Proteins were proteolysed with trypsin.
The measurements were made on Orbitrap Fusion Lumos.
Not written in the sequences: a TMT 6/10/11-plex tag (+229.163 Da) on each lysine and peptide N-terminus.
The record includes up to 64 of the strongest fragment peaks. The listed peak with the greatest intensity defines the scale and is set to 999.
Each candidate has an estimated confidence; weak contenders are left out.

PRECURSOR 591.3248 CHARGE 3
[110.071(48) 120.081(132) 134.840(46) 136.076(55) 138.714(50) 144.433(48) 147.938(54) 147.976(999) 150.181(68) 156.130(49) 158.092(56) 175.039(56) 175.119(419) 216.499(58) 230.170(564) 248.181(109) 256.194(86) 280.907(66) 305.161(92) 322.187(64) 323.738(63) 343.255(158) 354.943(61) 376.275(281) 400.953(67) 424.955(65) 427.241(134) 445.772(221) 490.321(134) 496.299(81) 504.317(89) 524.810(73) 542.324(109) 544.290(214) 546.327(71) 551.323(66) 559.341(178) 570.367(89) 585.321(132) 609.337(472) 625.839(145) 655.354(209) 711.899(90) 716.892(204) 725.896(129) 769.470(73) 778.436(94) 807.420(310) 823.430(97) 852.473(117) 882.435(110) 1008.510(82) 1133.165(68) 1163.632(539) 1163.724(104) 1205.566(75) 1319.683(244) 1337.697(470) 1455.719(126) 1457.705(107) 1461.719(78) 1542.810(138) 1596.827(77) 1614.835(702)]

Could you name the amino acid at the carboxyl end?
Residue: arginine (R).

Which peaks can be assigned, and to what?
mz,ion
175.12,y1
322.19,y2
609.34,y5
882.44,y8
445.77,b4^2
496.30,b5^2
524.81,b6^2
1163.63,b7
625.84,b8^2
1337.70,b9
725.90,b10^2
158.09,y1-17
305.16,y2-17
1319.68,b9-18
716.89,b10-18^2
585.32,parent-18^3
120.08,immonium F
230.17,tag ion

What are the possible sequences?
* SKSETGDSSIFR, firm, 99%

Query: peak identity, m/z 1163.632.
mz=1163.632; ion=b7; description=the first 7 residues (SKSETGD), charge 1+

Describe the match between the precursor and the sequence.
The deviation from the calculated m/z of 591.3245 is +0.4 ppm.